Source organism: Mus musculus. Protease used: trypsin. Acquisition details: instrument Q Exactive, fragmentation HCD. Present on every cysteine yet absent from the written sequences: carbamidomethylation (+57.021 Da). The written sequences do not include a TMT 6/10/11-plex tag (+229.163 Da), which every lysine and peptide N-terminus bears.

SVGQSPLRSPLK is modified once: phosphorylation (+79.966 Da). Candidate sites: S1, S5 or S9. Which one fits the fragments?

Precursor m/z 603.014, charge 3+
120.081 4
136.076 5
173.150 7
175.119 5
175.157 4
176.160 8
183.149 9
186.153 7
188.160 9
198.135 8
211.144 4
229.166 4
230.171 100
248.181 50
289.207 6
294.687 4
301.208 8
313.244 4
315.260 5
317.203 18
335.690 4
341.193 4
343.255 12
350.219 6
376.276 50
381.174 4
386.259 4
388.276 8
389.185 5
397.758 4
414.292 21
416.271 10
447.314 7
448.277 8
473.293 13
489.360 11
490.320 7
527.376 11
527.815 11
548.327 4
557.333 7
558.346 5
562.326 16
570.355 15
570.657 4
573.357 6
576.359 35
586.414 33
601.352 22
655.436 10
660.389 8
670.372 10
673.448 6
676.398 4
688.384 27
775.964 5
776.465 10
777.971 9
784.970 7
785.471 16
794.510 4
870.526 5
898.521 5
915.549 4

Checked against b8²⁺ at 527.815, b5 at 688.384 and b7 at 898.521: S9 fits, no fit for S5. Supporting ion data: b1 at 317.203, b4 at 601.352 and b5 at 688.384. Fit: S9, not S1. Site = S9; peptide = SVGQSPLRS[Phospho]PLK.

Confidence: 0.98
Peak identities:
ion	m/z
y1	376.28
y2	489.36
y3	586.41
b1	317.20
b2	416.27
b3	473.29
b4	601.35
b5	688.38
b7	898.52
b8²⁺	527.82
y4-H3PO4	655.44
b5-H2O	670.37
b9-H3PO4²⁺	562.33
a1	289.21
a2	388.28
a4	573.36
a5	660.39
a7	870.53
precursor-H3PO4³⁺	570.36
cleaved tag	230.17